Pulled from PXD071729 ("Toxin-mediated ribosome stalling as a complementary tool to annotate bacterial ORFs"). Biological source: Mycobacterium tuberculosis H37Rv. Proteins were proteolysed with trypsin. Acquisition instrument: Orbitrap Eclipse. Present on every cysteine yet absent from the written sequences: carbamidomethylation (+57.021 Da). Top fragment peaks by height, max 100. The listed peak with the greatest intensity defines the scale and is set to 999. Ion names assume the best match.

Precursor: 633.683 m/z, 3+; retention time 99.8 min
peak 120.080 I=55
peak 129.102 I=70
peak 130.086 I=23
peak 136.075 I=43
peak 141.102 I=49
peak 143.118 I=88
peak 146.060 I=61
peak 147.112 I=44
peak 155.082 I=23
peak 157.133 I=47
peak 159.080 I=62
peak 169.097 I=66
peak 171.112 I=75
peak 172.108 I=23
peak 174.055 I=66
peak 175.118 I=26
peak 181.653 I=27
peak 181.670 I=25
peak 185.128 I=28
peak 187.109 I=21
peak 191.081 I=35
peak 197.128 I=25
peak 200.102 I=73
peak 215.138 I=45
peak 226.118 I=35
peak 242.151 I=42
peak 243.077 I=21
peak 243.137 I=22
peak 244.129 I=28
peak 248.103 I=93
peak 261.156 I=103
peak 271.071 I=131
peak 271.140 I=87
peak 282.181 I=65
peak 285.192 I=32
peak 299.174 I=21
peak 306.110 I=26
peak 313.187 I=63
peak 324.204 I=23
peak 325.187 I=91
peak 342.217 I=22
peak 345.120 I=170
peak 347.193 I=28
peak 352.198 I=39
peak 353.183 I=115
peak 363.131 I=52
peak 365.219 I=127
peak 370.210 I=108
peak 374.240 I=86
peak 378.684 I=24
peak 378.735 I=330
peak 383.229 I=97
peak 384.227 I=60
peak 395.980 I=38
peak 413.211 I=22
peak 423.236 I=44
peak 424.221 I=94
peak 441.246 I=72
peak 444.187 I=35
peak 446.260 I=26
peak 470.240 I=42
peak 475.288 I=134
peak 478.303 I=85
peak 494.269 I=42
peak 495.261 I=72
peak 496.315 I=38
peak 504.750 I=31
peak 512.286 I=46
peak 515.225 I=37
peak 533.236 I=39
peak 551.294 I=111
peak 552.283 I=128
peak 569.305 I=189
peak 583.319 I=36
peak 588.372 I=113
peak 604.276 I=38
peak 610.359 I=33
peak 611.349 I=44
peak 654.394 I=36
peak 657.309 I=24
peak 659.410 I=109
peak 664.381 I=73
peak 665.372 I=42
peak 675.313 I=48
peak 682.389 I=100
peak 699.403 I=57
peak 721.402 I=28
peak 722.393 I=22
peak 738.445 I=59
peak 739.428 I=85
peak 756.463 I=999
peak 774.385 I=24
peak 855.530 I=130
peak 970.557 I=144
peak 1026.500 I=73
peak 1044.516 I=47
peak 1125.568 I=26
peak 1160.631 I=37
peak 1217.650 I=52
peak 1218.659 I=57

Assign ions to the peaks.
147.112: y1+
261.156: y2+
374.240: y3+
475.288: y4+
588.372: y5+
659.410: y6+
756.463: y7+
378.735: y7++
855.530: y8+
970.557: y9+
1160.631: y10+
1217.650: y11+
200.102: b2+
271.140: b3+
370.210: b4+
441.246: b5+
512.286: b6+
569.305: b7+
682.389: b8+
1044.516: b11+
129.102: y1-H2O+
130.086: y1-NH3+
244.129: y2-NH3+
738.445: y7-H2O+
739.428: y7-NH3+
352.198: b4-H2O+
353.183: b4-NH3+
423.236: b5-H2O+
424.221: b5-NH3+
494.269: b6-H2O+
495.261: b6-NH3+
551.294: b7-H2O+
552.283: b7-NH3+
664.381: b8-H2O+
721.402: b9-H2O+
1026.500: b11-H2O+
1125.568: b12-H2O+
172.108: a2+
342.217: a4+
654.394: a8+
141.102: int PA-CO
143.118: int AV-CO
157.133: int AL-CO
169.097: int PA
171.112: int AV
185.128: int AL
197.128: int VP
215.138: int LT
242.151: int AAV
248.103: int GW(kyn)
282.181: int PAL
299.174: int VAAG
306.110: int W(kyn)D
313.187: int AAVA
363.131: int GW(kyn)D
383.229: int PALT
496.315: int PALTI
610.359: int PALTIN
1218.659: y11+ M+1

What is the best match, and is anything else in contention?
QAAVAAGIGW(kyn)DVPALTINK
Certainty: 0.90

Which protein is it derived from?
Probable acetyl-CoA acetyltransferase (fadA4, P9WG69), residues 68 to 86.